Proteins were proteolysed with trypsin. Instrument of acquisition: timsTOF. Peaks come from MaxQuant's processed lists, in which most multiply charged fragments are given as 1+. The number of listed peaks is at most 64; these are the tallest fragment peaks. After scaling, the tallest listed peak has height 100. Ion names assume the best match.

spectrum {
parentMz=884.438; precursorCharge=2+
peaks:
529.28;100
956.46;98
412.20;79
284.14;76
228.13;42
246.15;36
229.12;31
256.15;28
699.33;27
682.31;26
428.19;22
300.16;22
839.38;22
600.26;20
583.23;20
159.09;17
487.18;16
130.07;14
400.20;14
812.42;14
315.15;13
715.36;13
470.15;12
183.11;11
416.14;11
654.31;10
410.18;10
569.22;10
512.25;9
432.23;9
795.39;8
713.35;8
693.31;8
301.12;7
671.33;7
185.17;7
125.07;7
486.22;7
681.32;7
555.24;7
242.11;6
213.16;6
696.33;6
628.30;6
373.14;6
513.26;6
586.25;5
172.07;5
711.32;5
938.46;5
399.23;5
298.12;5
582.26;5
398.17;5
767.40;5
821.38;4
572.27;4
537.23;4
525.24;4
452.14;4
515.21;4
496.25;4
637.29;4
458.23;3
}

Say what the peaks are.
y2 +QV = 246.15, y3 +W = 432.23, y4 +P = 529.28, y5 +W = 715.36, y8 +PGS = 956.46, b2 +IV = 213.16, b5 +NGE = 513.26, b6 +D = 628.30, b7 +A = 699.33, b8 +I = 812.42, y2-H2O = 228.13, y2-NH3 = 229.12, y4-NH3 = 512.25, y8-H2O = 938.46, b7-H2O = 681.32, b7-NH3 = 682.31, b8-NH3 = 795.39, a2 = 185.17, a7 = 671.33, int NG = 172.07, int PGS = 242.11, int WP-CO = 256.15, int WP = 284.14, int DAI = 300.16, int NGE = 301.12, int WQ = 315.15, int GEDA = 373.14, int PWQ = 412.20, int NGED = 416.14, int PGSW = 428.19, int PGSWP = 525.24, int PGSWPW = 711.32, immonium W = 159.09

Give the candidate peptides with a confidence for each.
IVNGEDAIPGSWPWQV
Match confidence: confident, 99%
Other possibilities: -

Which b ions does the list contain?
b2, b5, b6, b7 and b8.

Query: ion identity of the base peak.
The peak at m/z 529.28 is y4: the last 4 residues (PWQV), charge 1+.

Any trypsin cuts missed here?
No.